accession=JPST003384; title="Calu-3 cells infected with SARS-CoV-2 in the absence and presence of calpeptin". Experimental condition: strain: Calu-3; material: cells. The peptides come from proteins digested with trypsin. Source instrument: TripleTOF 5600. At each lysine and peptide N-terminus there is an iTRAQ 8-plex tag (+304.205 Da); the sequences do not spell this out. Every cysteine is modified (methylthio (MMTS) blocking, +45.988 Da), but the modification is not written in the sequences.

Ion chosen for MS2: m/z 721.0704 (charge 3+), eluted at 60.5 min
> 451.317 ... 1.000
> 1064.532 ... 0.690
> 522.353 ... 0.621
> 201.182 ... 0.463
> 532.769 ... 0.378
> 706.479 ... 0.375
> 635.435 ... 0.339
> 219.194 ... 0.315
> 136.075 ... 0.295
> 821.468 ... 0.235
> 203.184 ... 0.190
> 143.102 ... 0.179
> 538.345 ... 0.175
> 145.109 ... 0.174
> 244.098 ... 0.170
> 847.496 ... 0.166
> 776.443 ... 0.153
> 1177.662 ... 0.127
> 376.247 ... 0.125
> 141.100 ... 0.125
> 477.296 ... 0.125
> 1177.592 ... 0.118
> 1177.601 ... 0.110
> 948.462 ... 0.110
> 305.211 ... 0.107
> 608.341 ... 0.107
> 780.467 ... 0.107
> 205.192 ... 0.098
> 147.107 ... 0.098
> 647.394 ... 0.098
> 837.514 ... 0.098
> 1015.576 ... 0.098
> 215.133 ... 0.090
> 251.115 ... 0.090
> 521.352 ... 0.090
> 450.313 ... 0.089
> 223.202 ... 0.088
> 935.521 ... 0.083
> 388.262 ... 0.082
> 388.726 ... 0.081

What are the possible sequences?
TAMNVNEIFMAIAK
Probability correct: 98%

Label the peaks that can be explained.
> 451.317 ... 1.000 y1
> 1064.532 ... 0.690 b7
> 522.353 ... 0.621 y2
> 201.182 ... 0.463 none
> 532.769 ... 0.378 none
> 706.479 ... 0.375 y4
> 635.435 ... 0.339 y3
> 219.194 ... 0.315 none
> 136.075 ... 0.295 none
> 821.468 ... 0.235 none
> 203.184 ... 0.190 none
> 143.102 ... 0.179 none
> 538.345 ... 0.175 none
> 145.109 ... 0.174 none
> 244.098 ... 0.170 none
> 847.496 ... 0.166 none
> 776.443 ... 0.153 none
> 1177.662 ... 0.127 none
> 376.247 ... 0.125 none
> 141.100 ... 0.125 none
> 477.296 ... 0.125 b2
> 1177.592 ... 0.118 none
> 1177.601 ... 0.110 none
> 948.462 ... 0.110 none
> 305.211 ... 0.107 whole tag
> 608.341 ... 0.107 b3
> 780.467 ... 0.107 none
> 205.192 ... 0.098 none
> 147.107 ... 0.098 none
> 647.394 ... 0.098 none
> 837.514 ... 0.098 y5
> 1015.576 ... 0.098 none
> 215.133 ... 0.090 none
> 251.115 ... 0.090 none
> 521.352 ... 0.090 none
> 450.313 ... 0.089 none
> 223.202 ... 0.088 none
> 935.521 ... 0.083 none
> 388.262 ... 0.082 none
> 388.726 ... 0.081 none

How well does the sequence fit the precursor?
Calc. m/z 721.0705, error -0.1 ppm.